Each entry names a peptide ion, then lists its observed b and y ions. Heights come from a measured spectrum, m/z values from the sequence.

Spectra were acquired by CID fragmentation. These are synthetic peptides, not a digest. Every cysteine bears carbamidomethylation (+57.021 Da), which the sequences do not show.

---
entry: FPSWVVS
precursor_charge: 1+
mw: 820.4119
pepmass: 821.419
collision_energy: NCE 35
msms:
  - {mz: 245.128, intensity: 0.020, assignment: "b2"}
  - {mz: 332.160, intensity: 0.040, assignment: "b3"}
  - {mz: 490.266, intensity: 0.130, assignment: "y4"}
  - {mz: 518.240, intensity: 0.140, assignment: "b4"}
  - {mz: 577.298, intensity: 0.020, assignment: "y5"}
  - {mz: 617.308, intensity: 0.730, assignment: "b5"}
  - {mz: 674.351, intensity: 0.090, assignment: "y6"}
  - {mz: 716.377, intensity: 1.000, assignment: "b6"}

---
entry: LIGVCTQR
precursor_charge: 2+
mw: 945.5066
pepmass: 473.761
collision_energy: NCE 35
msms:
  - {mz: 175.119, intensity: 0.010, assignment: "y1"}
  - {mz: 227.175, intensity: 0.240, assignment: "b2"}
  - {mz: 282.632, intensity: 0.010, assignment: "y4²⁺"}
  - {mz: 284.197, intensity: 0.050, assignment: "b3"}
  - {mz: 303.178, intensity: 0.010, assignment: "y2"}
  - {mz: 360.677, intensity: 0.050, assignment: "y6²⁺"}
  - {mz: 383.265, intensity: 0.090, assignment: "b4"}
  - {mz: 404.225, intensity: 0.050, assignment: "y3"}
  - {mz: 417.219, intensity: 0.090, assignment: "y7²⁺"}
  - {mz: 543.296, intensity: 0.020, assignment: "b5"}
  - {mz: 564.256, intensity: 0.330, assignment: "y4"}
  - {mz: 663.324, intensity: 0.050, assignment: "y5"}
  - {mz: 720.346, intensity: 1.000, assignment: "y6"}
  - {mz: 833.430, intensity: 0.010, assignment: "y7"}

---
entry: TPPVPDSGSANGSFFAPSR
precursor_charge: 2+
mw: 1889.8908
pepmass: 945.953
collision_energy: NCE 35
msms:
  - {mz: 296.160, intensity: 0.040, assignment: "b3"}
  - {mz: 359.204, intensity: 0.110, assignment: "y3"}
  - {mz: 395.229, intensity: 0.190, assignment: "b4"}
  - {mz: 430.241, intensity: 0.070, assignment: "y4"}
  - {mz: 577.309, intensity: 0.050, assignment: "y5"}
  - {mz: 607.309, intensity: 0.050, assignment: "b6"}
  - {mz: 700.315, intensity: 0.020, assignment: "y14²⁺"}
  - {mz: 724.378, intensity: 0.050, assignment: "y6"}
  - {mz: 748.842, intensity: 0.570, assignment: "y15²⁺"}
  - {mz: 751.362, intensity: 0.010, assignment: "b8"}
  - {mz: 798.376, intensity: 0.020, assignment: "y16²⁺"}
  - {mz: 811.410, intensity: 0.030, assignment: "y7"}
  - {mz: 838.394, intensity: 0.040, assignment: "b9"}
  - {mz: 846.902, intensity: 0.280, assignment: "y17²⁺"}
  - {mz: 868.431, intensity: 0.050, assignment: "y8"}
  - {mz: 895.429, intensity: 0.630, assignment: "y18²⁺"}
  - {mz: 909.431, intensity: 0.030, assignment: "b10"}
  - {mz: 982.474, intensity: 0.060, assignment: "y9"}
  - {mz: 1023.474, intensity: 0.010, assignment: "b11"}
  - {mz: 1053.511, intensity: 0.040, assignment: "y10"}
  - {mz: 1140.543, intensity: 0.040, assignment: "y11"}
  - {mz: 1197.565, intensity: 0.080, assignment: "y12"}
  - {mz: 1284.597, intensity: 0.170, assignment: "y13"}
  - {mz: 1314.596, intensity: 0.020, assignment: "b14"}
  - {mz: 1399.624, intensity: 0.020, assignment: "y14"}
  - {mz: 1461.664, intensity: 0.040, assignment: "b15"}
  - {mz: 1496.676, intensity: 1.000, assignment: "y15"}
  - {mz: 1532.702, intensity: 0.080, assignment: "b16"}
  - {mz: 1595.745, intensity: 0.040, assignment: "y16"}
  - {mz: 1692.798, intensity: 0.170, assignment: "y17"}
  - {mz: 1716.786, intensity: 0.020, assignment: "b18"}

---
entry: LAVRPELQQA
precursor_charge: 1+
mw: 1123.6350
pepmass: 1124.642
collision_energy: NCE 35
msms:
  - {mz: 346.172, intensity: 0.020, assignment: "y3"}
  - {mz: 440.298, intensity: 0.600, assignment: "b4"}
  - {mz: 459.256, intensity: 0.030, assignment: "y4"}
  - {mz: 537.351, intensity: 0.050, assignment: "b5"}
  - {mz: 666.393, intensity: 1.000, assignment: "b6"}
  - {mz: 685.352, intensity: 0.750, assignment: "y6"}
  - {mz: 779.477, intensity: 0.230, assignment: "b7"}
  - {mz: 841.453, intensity: 0.150, assignment: "y7"}
  - {mz: 907.536, intensity: 0.550, assignment: "b8"}
  - {mz: 940.521, intensity: 0.180, assignment: "y8"}
  - {mz: 1011.558, intensity: 0.130, assignment: "y9"}
  - {mz: 1035.595, intensity: 0.790, assignment: "b9"}

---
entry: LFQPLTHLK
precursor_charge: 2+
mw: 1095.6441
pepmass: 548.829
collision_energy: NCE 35
msms:
  - {mz: 260.197, intensity: 0.010, assignment: "y2"}
  - {mz: 261.160, intensity: 0.140, assignment: "b2"}
  - {mz: 389.218, intensity: 0.160, assignment: "b3"}
  - {mz: 397.256, intensity: 0.020, assignment: "y3"}
  - {mz: 419.235, intensity: 0.060, assignment: "b7²⁺"}
  - {mz: 492.287, intensity: 0.050, assignment: "y8²⁺"}
  - {mz: 498.303, intensity: 0.050, assignment: "y4"}
  - {mz: 599.355, intensity: 0.010, assignment: "b5"}
  - {mz: 611.388, intensity: 0.020, assignment: "y5"}
  - {mz: 708.440, intensity: 1.000, assignment: "y6"}
  - {mz: 836.499, intensity: 0.170, assignment: "y7"}
  - {mz: 837.462, intensity: 0.080, assignment: "b7"}
  - {mz: 950.546, intensity: 0.030, assignment: "b8"}

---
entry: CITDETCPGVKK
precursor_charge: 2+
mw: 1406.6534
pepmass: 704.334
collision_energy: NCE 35
msms:
  - {mz: 274.122, intensity: 0.156, assignment: "b2"}
  - {mz: 275.208, intensity: 0.146, assignment: "y2"}
  - {mz: 344.694, intensity: 0.010, assignment: "y6²⁺"}
  - {mz: 374.276, intensity: 0.031, assignment: "y3"}
  - {mz: 375.170, intensity: 0.125, assignment: "b3"}
  - {mz: 431.298, intensity: 0.062, assignment: "y4"}
  - {mz: 459.739, intensity: 0.094, assignment: "y8²⁺"}
  - {mz: 490.197, intensity: 0.167, assignment: "b4"}
  - {mz: 517.253, intensity: 0.042, assignment: "y9²⁺"}
  - {mz: 528.350, intensity: 0.573, assignment: "y5"}
  - {mz: 567.777, intensity: 0.344, assignment: "y10²⁺"}
  - {mz: 619.239, intensity: 0.208, assignment: "b5"}
  - {mz: 624.319, intensity: 0.156, assignment: "y11²⁺"}
  - {mz: 631.281, intensity: 0.188, assignment: "b11²⁺"}
  - {mz: 688.381, intensity: 0.406, assignment: "y6"}
  - {mz: 720.287, intensity: 0.052, assignment: "b6"}
  - {mz: 789.429, intensity: 0.312, assignment: "y7"}
  - {mz: 880.318, intensity: 0.115, assignment: "b7"}
  - {mz: 918.471, intensity: 0.438, assignment: "y8"}
  - {mz: 977.370, intensity: 0.021, assignment: "b8"}
  - {mz: 1033.498, intensity: 0.365, assignment: "y9"}
  - {mz: 1034.392, intensity: 0.198, assignment: "b9"}
  - {mz: 1133.460, intensity: 0.198, assignment: "b10"}
  - {mz: 1134.546, intensity: 1.000, assignment: "y10"}
  - {mz: 1261.555, intensity: 0.052, assignment: "b11"}

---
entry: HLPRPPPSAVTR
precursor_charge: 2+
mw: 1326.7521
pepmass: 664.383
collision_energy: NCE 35
msms:
  - {mz: 251.150, intensity: 0.260, assignment: "b2"}
  - {mz: 276.167, intensity: 0.020, assignment: "y2"}
  - {mz: 364.208, intensity: 0.020, assignment: "y7²⁺"}
  - {mz: 375.235, intensity: 0.020, assignment: "y3"}
  - {mz: 412.735, intensity: 0.100, assignment: "y8²⁺"}
  - {mz: 441.751, intensity: 0.020, assignment: "b8²⁺"}
  - {mz: 446.272, intensity: 0.030, assignment: "y4"}
  - {mz: 477.269, intensity: 0.020, assignment: "b9²⁺"}
  - {mz: 504.304, intensity: 0.210, assignment: "b4"}
  - {mz: 526.804, intensity: 0.050, assignment: "b10²⁺"}
  - {mz: 533.304, intensity: 0.030, assignment: "y5"}
  - {mz: 539.312, intensity: 0.500, assignment: "y10²⁺"}
  - {mz: 577.327, intensity: 0.070, assignment: "b11²⁺"}
  - {mz: 595.854, intensity: 0.120, assignment: "y11²⁺"}
  - {mz: 601.357, intensity: 0.040, assignment: "b5"}
  - {mz: 630.357, intensity: 0.060, assignment: "y6"}
  - {mz: 727.410, intensity: 0.040, assignment: "y7"}
  - {mz: 824.462, intensity: 1.000, assignment: "y8"}
  - {mz: 953.532, intensity: 0.060, assignment: "b9"}
  - {mz: 1052.600, intensity: 0.050, assignment: "b10"}
  - {mz: 1077.616, intensity: 0.070, assignment: "y10"}
  - {mz: 1153.648, intensity: 0.080, assignment: "b11"}

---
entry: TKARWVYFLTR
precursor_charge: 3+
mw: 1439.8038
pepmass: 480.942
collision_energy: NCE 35
msms:
  - {mz: 175.119, intensity: 0.035, assignment: "y1"}
  - {mz: 230.150, intensity: 0.035, assignment: "b2"}
  - {mz: 268.663, intensity: 0.024, assignment: "y4²⁺"}
  - {mz: 276.167, intensity: 0.059, assignment: "y2"}
  - {mz: 322.187, intensity: 0.012, assignment: "b5²⁺"}
  - {mz: 350.195, intensity: 0.094, assignment: "y5²⁺"}
  - {mz: 371.722, intensity: 0.247, assignment: "b6²⁺"}
  - {mz: 389.251, intensity: 0.259, assignment: "y3"}
  - {mz: 399.729, intensity: 0.012, assignment: "y6²⁺"}
  - {mz: 453.253, intensity: 0.353, assignment: "b7²⁺"}
  - {mz: 457.288, intensity: 0.059, assignment: "b4"}
  - {mz: 526.787, intensity: 0.082, assignment: "b8²⁺"}
  - {mz: 536.319, intensity: 0.365, assignment: "y4"}
  - {mz: 570.819, intensity: 0.106, assignment: "y8²⁺"}
  - {mz: 583.329, intensity: 0.059, assignment: "b9²⁺"}
  - {mz: 606.338, intensity: 1.000, assignment: "y9²⁺"}
  - {mz: 633.853, intensity: 0.024, assignment: "b10²⁺"}
  - {mz: 643.367, intensity: 0.024, assignment: "b5"}
  - {mz: 670.385, intensity: 0.106, assignment: "y10²⁺"}
  - {mz: 699.382, intensity: 0.282, assignment: "y5"}
  - {mz: 742.436, intensity: 0.082, assignment: "b6"}
  - {mz: 905.499, intensity: 0.024, assignment: "b7"}

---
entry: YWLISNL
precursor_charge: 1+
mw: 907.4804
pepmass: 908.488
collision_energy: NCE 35
msms:
  - {mz: 333.177, intensity: 0.080, assignment: "y3"}
  - {mz: 350.150, intensity: 0.500, assignment: "b2"}
  - {mz: 446.261, intensity: 0.290, assignment: "y4"}
  - {mz: 463.234, intensity: 1.000, assignment: "b3"}
  - {mz: 559.345, intensity: 0.460, assignment: "y5"}
  - {mz: 576.318, intensity: 0.840, assignment: "b4"}
  - {mz: 663.350, intensity: 0.430, assignment: "b5"}
  - {mz: 745.424, intensity: 0.150, assignment: "y6"}
  - {mz: 777.393, intensity: 0.830, assignment: "b6"}

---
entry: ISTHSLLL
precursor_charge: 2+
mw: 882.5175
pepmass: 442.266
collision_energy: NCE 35
msms:
  - {mz: 132.102, intensity: 0.140, assignment: "y1"}
  - {mz: 201.123, intensity: 0.040, assignment: "b2"}
  - {mz: 245.186, intensity: 0.190, assignment: "y2"}
  - {mz: 320.177, intensity: 0.030, assignment: "b6²⁺"}
  - {mz: 358.270, intensity: 0.030, assignment: "y3"}
  - {mz: 376.719, intensity: 0.260, assignment: "b7²⁺"}
  - {mz: 385.724, intensity: 0.040, assignment: "y7²⁺"}
  - {mz: 526.262, intensity: 0.030, assignment: "b5"}
  - {mz: 639.346, intensity: 0.400, assignment: "b6"}
  - {mz: 683.409, intensity: 0.080, assignment: "y6"}
  - {mz: 752.430, intensity: 1.000, assignment: "b7"}
  - {mz: 770.441, intensity: 0.090, assignment: "y7"}

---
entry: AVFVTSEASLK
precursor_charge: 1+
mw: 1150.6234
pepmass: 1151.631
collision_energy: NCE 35
msms:
  - {mz: 347.229, intensity: 0.045, assignment: "y3"}
  - {mz: 417.250, intensity: 0.216, assignment: "b4"}
  - {mz: 418.266, intensity: 0.648, assignment: "y4"}
  - {mz: 518.297, intensity: 0.386, assignment: "b5"}
  - {mz: 547.309, intensity: 0.318, assignment: "y5"}
  - {mz: 605.329, intensity: 0.307, assignment: "b6"}
  - {mz: 634.341, intensity: 0.716, assignment: "y6"}
  - {mz: 734.372, intensity: 0.580, assignment: "b7"}
  - {mz: 735.388, intensity: 1.000, assignment: "y7"}
  - {mz: 805.409, intensity: 0.636, assignment: "b8"}
  - {mz: 834.457, intensity: 0.352, assignment: "y8"}
  - {mz: 892.441, intensity: 0.500, assignment: "b9"}
  - {mz: 981.525, intensity: 0.841, assignment: "y9"}
  - {mz: 1005.525, intensity: 0.250, assignment: "b10"}
  - {mz: 1080.594, intensity: 0.045, assignment: "y10"}

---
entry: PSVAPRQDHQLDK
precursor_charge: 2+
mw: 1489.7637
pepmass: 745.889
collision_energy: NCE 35
msms:
  - {mz: 262.140, intensity: 0.045, assignment: "y2"}
  - {mz: 284.160, intensity: 0.030, assignment: "b3"}
  - {mz: 355.198, intensity: 0.060, assignment: "b4"}
  - {mz: 375.224, intensity: 0.090, assignment: "y3"}
  - {mz: 494.752, intensity: 0.104, assignment: "b9²⁺"}
  - {mz: 503.282, intensity: 0.075, assignment: "y4"}
  - {mz: 558.781, intensity: 0.328, assignment: "b10²⁺"}
  - {mz: 568.794, intensity: 0.045, assignment: "y9²⁺"}
  - {mz: 604.313, intensity: 0.119, assignment: "y10²⁺"}
  - {mz: 608.352, intensity: 0.030, assignment: "b6"}
  - {mz: 615.323, intensity: 0.463, assignment: "b11²⁺"}
  - {mz: 640.341, intensity: 0.627, assignment: "y5"}
  - {mz: 653.847, intensity: 0.090, assignment: "y11²⁺"}
  - {mz: 672.836, intensity: 1.000, assignment: "b12²⁺"}
  - {mz: 697.363, intensity: 0.149, assignment: "y12²⁺"}
  - {mz: 755.368, intensity: 0.030, assignment: "y6"}
  - {mz: 851.437, intensity: 0.880, assignment: "b8"}
  - {mz: 988.496, intensity: 0.164, assignment: "b9"}
  - {mz: 1116.554, intensity: 0.149, assignment: "b10"}
  - {mz: 1136.581, intensity: 0.164, assignment: "y9"}
  - {mz: 1207.618, intensity: 0.045, assignment: "y10"}
  - {mz: 1229.639, intensity: 0.075, assignment: "b11"}
  - {mz: 1344.666, intensity: 0.030, assignment: "b12"}